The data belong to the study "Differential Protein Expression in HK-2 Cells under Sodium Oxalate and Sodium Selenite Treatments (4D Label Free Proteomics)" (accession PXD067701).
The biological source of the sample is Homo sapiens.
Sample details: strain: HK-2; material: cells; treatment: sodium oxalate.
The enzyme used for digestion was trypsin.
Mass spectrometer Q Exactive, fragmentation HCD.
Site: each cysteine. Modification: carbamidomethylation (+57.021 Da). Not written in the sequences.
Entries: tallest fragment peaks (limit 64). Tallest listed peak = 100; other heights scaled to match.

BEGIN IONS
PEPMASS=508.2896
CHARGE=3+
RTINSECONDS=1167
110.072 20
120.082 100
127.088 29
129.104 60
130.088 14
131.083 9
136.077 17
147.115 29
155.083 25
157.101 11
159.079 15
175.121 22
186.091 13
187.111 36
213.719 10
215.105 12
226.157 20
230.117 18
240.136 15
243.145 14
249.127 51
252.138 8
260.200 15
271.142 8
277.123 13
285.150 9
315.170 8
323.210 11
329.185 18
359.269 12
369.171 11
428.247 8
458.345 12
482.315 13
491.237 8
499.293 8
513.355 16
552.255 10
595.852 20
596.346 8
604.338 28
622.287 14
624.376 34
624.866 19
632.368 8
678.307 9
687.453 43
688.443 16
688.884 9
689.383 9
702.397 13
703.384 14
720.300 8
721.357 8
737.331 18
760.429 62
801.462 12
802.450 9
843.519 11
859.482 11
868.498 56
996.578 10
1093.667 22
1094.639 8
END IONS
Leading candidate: ATGHGQQGVTQVVLK, probability 0.99
Chemical formula: C65H111N21O21 | Bonds covered: 9 of 14 | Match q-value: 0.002 | Protein match: Host cell factor 1 (HCFC1, P51610) | Taxon: Homo sapiens | Measured neutral mass: 1521.847 Da | Order taken from the database: A1-G3, H4-Q6, T10-Q11
Annotated peaks: 129.104 [y1-H2O], 687.453 [y6], 147.115 [y1], 155.083 [b2-H2O], 110.072 [imm(H)], 230.117 [b3], 737.331 [b8], 260.200 [y2], 130.088 [y1-NH3], 359.269 [y3], 458.345 [y4], 369.171 [b8²⁺], 843.519 [y8], 552.255 [b6], 689.383 [b14²⁺ 13C], 688.884 [b14²⁺], 720.300 [b8-NH3]